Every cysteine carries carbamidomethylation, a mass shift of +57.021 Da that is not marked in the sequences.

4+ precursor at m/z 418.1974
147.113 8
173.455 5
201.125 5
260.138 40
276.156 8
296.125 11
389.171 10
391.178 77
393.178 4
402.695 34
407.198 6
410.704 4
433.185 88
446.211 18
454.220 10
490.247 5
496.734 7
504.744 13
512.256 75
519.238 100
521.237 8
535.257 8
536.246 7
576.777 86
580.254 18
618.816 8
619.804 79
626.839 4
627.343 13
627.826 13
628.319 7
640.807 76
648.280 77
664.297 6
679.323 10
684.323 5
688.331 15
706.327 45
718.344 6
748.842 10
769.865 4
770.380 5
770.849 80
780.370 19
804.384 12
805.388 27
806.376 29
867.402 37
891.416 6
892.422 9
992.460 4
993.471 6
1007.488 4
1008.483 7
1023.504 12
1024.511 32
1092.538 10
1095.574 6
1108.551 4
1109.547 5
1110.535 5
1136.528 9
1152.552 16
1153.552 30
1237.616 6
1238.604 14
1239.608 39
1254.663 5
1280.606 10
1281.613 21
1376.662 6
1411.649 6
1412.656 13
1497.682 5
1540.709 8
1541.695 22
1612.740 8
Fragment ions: 147.113 [y1] | 276.156 [y2] | 407.198 [y3] | 535.257 [y4] | 664.297 [y5] | 1008.483 [y8] | 260.138 [z2] | 391.178 [z3] | 519.238 [z4] | 648.280 [z5] | 804.384 [z6] | 402.695 [z6²⁺] | 891.416 [z7] | 446.211 [z7²⁺] | 992.460 [z8] | 496.734 [z8²⁺] | 1238.604 [z10] | 619.804 [z10²⁺] | 688.331 [z11²⁺] | 769.865 [z12²⁺] | 296.125 [c2] | 433.185 [c3] | 580.254 [c4] | 679.323 [c5] | 780.370 [c6] | 867.402 [c7] | 1023.504 [c8] | 512.256 [c8²⁺] | 1152.552 [c9] | 576.777 [c9²⁺] | 1280.606 [c10] | 640.807 [c10²⁺] | 1411.649 [c11] | 706.327 [c11²⁺] | 770.849 [c12²⁺] | 805.388 [z6+H] | 892.422 [z7+H] | 993.471 [z8+H] | 1092.538 [z9+H] | 1239.608 [z10+H] | 1376.662 [z11+H]
Candidate peptides: {"DYHFVTSREQMEK": "99%"}
Elemental formula: C72H108N20O24S; Theoretical neutral mass: 1668.7566 Da; Mass error: +2.3 ppm; Matched intensity: 77%; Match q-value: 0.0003; From protein: Disks large homolog 1 (Dlg1, Q811D0); Location: 760-772; Organism: Mus musculus; Order not fixed by the main ion series: none

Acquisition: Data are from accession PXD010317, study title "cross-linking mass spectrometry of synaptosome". Species of origin: Mus musculus. Cross-linking mass spectrometry with the MS-cleavable cross-linker DSSO was used to map protein-protein interactions and complex architecture in synaptosome and microsome fractions from mouse hippocampus and cerebellum. Each preparation was fractionated by strong cation exchange and the later, higher-charged fractions were analysed by LC-MS. Sample conditions: run type: fraction series; strain: C57BL/6; material: cerebellum; extract: synaptosome fraction; treatment: DSSO cross-linking; fraction: SCX fraction 19. Proteolytic enzyme: trypsin. Mass spectrometer: LTQ Orbitrap Elite. Fragmentation method: ETD.